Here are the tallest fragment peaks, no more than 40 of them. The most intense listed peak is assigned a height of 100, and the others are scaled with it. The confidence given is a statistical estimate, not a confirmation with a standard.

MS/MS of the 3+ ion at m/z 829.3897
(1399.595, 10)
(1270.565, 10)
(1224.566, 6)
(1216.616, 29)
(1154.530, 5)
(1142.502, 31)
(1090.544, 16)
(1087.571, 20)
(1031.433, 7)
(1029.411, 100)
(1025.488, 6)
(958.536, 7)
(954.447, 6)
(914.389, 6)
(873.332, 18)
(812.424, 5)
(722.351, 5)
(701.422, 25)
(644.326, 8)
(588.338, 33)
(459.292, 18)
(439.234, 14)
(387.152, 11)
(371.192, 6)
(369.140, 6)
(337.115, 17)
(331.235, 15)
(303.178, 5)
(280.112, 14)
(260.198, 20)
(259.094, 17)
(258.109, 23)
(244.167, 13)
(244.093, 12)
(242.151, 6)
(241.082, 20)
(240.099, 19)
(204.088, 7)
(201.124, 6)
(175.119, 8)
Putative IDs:
* (cam)-VPGQGSSEDDLQEEEQIEQAIK (0.65)
* other (0.35)
Neutral mass: 2485.147 Da
Fragment ions:
260.20 → y2+
331.24 → y3+
459.29 → y4+
588.34 → y5+
701.42 → y6+
958.54 → y8+
1087.57 → y9+
1216.62 → y10+
439.23 → b4+
914.39 → b9+
1029.41 → b10+
1142.50 → b11+
1270.57 → b12+
1399.60 → b13+
240.10 → internal-QE-H2O
241.08 → internal-EE-H2O
242.15 → internal-LQ
258.11 → internal-QE
259.09 → internal-EE
369.14 → internal-QEE-H2O
371.19 → internal-LQE
387.15 → internal-QEE

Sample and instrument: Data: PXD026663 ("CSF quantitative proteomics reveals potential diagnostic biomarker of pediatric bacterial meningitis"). This one is from Homo sapiens. Recorded for this sample: material: cerebrospinal fluid. Digestion enzyme: trypsin. Mass spectrometer used: Q Exactive. Fragment m/z values are singly charged equivalents where a charge could be assigned, and as recorded otherwise.